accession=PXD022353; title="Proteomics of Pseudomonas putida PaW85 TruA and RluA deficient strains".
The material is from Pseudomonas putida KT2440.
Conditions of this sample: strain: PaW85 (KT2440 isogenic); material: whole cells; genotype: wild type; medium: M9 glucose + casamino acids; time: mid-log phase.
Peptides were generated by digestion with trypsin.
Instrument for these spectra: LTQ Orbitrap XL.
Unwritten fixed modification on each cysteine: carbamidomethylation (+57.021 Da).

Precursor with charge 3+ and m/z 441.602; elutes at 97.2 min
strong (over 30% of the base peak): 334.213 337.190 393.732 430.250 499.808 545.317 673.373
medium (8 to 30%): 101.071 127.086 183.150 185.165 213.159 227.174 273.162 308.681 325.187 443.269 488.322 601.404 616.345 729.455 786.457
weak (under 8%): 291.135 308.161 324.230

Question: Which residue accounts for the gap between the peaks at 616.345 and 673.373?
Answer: gap=57.028; residue=glycine (G); residue mass=57.021

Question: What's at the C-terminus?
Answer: The residue is lysine (K).

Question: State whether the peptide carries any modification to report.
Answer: No.

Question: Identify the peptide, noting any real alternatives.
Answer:
  NPILVIGAGANRK (prob. 99%)

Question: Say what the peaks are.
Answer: 185.165 -> LV-CO internal | 213.159 -> LV internal | 227.174 -> IL internal | 273.162 -> y5++ | 308.161 -> b3-NH3 | 308.681 -> y6++ | 324.230 -> PIL internal | 325.187 -> b3 | 337.190 -> y7++ | 393.732 -> y8++ | 443.269 -> y9++ | 499.808 -> y10++ | 545.317 -> y5 | 616.345 -> y6 | 673.373 -> y7 | 786.457 -> y8

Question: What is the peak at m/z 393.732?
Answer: m/z 393.732 is y8++: the last 8 residues (IGAGANRK), charge 2+.

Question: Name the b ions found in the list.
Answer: b3.